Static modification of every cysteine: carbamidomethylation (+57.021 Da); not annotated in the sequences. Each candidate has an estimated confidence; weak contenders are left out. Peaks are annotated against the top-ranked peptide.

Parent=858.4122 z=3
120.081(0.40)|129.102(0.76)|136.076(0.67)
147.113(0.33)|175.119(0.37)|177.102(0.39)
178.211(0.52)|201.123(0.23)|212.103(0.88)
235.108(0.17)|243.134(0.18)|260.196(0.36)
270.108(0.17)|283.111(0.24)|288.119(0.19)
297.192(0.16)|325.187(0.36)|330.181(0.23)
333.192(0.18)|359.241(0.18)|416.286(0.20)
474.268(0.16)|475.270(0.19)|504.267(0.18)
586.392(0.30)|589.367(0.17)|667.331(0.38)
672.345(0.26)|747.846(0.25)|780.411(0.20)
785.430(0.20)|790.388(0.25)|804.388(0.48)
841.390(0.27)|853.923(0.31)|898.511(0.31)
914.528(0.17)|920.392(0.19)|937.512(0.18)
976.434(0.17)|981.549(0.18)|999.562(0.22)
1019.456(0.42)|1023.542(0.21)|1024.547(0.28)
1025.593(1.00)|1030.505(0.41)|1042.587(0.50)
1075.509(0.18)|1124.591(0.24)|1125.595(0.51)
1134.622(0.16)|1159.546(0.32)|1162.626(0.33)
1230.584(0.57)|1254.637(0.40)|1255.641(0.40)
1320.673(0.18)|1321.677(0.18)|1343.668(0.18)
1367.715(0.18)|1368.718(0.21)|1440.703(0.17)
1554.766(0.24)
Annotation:
mz,ion
147.113,y1 +K
260.196,y2 +I
504.267,y4 +ED
667.331,y5 +Y
780.411,y6 +L
1030.505,y8 +SY
1159.546,y9 +E
1554.766,y13
920.392,b7
1019.456,b8 +V
129.102,y1-H2O
1440.703,y12-NH3
330.181,a3
270.108,AES-H2O internal
288.119,AES internal
325.187,PNI internal
136.076,immonium Y
Candidate sequences: {"NDKW(ox)TGW(ox)VPNIAESYLYEDIK": "99%"}
PTMs: oxidation on W4 and oxidation on W7; Formula: C118H169N27O38; Theoretical neutral mass: 2572.2122 Da; Error: +1.0 ppm; Backbone bonds with an ion: 9 of 20; Precursor neutral mass: 2572.215 Da; Order taken from the database: N1-W7, P9-A12, S14-Y15, E18-D19

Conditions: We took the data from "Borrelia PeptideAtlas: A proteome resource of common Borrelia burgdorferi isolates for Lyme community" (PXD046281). Taxonomy: Borreliella burgdorferi. Sample conditions: run type: fraction series; strain: B31-5A4; extract: total proteome, high pH reversed-phase fractionation; fraction: fraction 5.